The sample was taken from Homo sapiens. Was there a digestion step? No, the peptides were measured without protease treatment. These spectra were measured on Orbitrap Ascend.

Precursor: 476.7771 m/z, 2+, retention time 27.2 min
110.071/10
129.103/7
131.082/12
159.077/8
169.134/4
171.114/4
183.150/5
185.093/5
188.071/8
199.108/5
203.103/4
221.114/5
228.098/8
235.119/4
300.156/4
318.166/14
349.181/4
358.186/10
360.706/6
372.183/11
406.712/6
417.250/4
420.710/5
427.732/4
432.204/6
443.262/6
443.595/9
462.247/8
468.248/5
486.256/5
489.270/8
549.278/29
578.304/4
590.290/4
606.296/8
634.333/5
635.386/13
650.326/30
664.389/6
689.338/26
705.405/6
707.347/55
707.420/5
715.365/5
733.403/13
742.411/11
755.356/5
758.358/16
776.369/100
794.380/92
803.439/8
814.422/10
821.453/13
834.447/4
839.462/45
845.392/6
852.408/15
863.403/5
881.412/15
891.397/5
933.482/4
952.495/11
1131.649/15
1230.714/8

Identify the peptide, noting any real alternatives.
LPKQPAPTT [very strong, 99%]

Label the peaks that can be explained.
y2 +TT	221.114
y3 +P	318.166
y5 +PA	486.256
y7 +KQ	742.411
y8 +P	839.462
b6	635.386
b8(2+) +PT	417.250
y2-H2O	203.103
y3-H2O	300.156
y5-H2O	468.248
y8-H2O	821.453
a2	183.150

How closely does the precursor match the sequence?
Expected m/z 476.7767; deviation +0.8 ppm.

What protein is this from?
Microtubule-associated protein 4 (MAP4, P27816), residues 724 to 732.